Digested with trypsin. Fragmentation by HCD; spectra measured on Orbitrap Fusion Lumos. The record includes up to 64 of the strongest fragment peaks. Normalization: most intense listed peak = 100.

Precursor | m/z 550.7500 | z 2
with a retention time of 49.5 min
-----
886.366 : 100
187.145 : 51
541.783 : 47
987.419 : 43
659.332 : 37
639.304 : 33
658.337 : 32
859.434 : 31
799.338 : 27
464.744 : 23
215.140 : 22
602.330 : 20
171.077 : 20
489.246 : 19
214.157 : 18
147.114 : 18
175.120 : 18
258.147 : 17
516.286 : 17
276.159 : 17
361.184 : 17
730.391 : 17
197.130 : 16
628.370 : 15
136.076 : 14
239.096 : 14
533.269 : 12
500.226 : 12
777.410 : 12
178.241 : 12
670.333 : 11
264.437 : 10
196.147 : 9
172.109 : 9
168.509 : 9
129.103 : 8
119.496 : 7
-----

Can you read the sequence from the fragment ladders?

Precursor (2+) at m/z 550.7500: neutral mass 1099.485 Da.

The y-ion series, read from the C-terminus, with a start of 19.018 (water plus a proton):
y1 147.114: +128.096 = K
y2 276.159: +129.045 = E
y(n) 639.304: +363.145 = residues left unassigned
y(n) 799.338: +160.034 = C(+57.02)
y(n) 886.366: +87.028 = S
y(n) 987.419: +101.053 = T
What is left from the last y ion to MH+: 113.07 = L/I

From these steps alone: LTSC[+57.0215]<363.145>EK. I and L are not distinguished.

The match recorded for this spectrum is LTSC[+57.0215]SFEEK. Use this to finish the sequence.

SFE accounts for the 363.145 gap (calc. 363.143).
Total: 1099.486 Da calculated, 1099.485 Da from the precursor.

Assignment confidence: secure, 99%
Explained peaks:
| m/z | ion |
|---|---|
| 129.103 | y1-H2O+ |
| 147.114 | y1+ |
| 187.145 | a2+ |
| 197.130 | b2-H2O+ |
| 215.140 | b2+ |
| 258.147 | y2-H2O+ |
| 276.159 | y2+ |
| 639.304 | y5+ |
| 799.338 | y6+ |
| 886.366 | y7+ |
| 987.419 | y8+ |